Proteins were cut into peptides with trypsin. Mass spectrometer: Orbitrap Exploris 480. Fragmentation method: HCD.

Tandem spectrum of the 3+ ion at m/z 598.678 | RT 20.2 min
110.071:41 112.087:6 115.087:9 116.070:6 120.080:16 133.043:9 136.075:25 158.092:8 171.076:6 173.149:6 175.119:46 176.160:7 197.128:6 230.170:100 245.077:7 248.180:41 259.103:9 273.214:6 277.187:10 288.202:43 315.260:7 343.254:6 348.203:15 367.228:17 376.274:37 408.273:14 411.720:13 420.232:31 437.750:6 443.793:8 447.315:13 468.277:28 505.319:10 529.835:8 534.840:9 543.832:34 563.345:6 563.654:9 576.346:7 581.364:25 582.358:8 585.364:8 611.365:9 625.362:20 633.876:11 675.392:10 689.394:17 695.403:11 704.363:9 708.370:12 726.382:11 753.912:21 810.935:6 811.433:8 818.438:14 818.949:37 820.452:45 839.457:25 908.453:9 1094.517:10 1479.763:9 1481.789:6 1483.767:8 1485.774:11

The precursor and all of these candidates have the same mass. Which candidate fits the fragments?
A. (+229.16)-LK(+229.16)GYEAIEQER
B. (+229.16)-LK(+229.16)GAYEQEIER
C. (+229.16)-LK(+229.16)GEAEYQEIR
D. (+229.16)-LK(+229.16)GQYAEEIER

Choose C, (+229.16)-LK(+229.16)GEAEYQEIR. How many b and y ions does each candidate match? 4 for A, 5 for B, 12 for C and 5 for D.

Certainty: 0.99
Ions assigned: immonium R-NH3 (112.087), immonium Y (136.075), y1-NH3 (158.092), y1 (175.119), intact tag (230.170), y2 (288.202), a1 (315.260), b1 (343.254), b4^2 (443.793), b6^2 (543.832), b7^2 (625.362), b8^2 (689.394), y5 (708.370), y10^2 (726.382), b9^2 (753.912), y7 (908.453), y9 (1094.517)